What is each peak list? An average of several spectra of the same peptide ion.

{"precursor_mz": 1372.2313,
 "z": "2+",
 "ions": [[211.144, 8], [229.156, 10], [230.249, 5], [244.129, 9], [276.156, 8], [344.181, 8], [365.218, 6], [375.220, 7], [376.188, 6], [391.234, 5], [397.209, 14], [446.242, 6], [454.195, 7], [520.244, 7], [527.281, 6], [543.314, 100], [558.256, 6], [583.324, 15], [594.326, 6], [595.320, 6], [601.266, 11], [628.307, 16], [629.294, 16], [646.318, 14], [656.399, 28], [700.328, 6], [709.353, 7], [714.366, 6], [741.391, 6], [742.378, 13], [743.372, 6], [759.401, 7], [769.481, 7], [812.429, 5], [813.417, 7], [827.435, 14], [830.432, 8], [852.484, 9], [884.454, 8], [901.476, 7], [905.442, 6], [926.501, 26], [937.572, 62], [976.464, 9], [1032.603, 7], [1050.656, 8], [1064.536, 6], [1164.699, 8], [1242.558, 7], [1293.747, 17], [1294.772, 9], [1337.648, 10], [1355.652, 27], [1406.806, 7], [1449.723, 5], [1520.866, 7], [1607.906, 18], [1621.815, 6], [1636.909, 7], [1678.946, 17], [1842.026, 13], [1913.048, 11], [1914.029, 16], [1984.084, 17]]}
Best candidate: EALFN(deam)AIAAYASNIENLPALLPAVEK 0.70; EALFNAIAAYASN(deam)IENLPALLPAVEK 0.30
The fragments leave the site open.
Protein: Flavohemoprotein (hmp, P24232); Position in protein: 55-80
Fragment matches for the leading candidate:
- internal LP, 211.144
- y2, 276.156
- y3, 375.220
- internal LFN(deam), 376.188
- internal PAVE, 397.209
- y5, 543.314
- b5-H2O, 558.256
- b6-H2O, 629.294
- y6, 656.399
- b7-H2O, 742.378
- b7-NH3, 743.372
- y7, 769.481
- b8-H2O, 813.417
- b9-H2O, 884.454
- y9, 937.572
- y10, 1050.656
- y11, 1164.699
- y12, 1293.747
- b13, 1337.648
- y13, 1406.806
- y14, 1520.866
- y15, 1607.906
- y16, 1678.946
- y17, 1842.026
- y18, 1913.048
- y18 13C, 1914.029
- y19, 1984.084

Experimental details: Taxon: Escherichia coli. Fragmentation was done with HCD.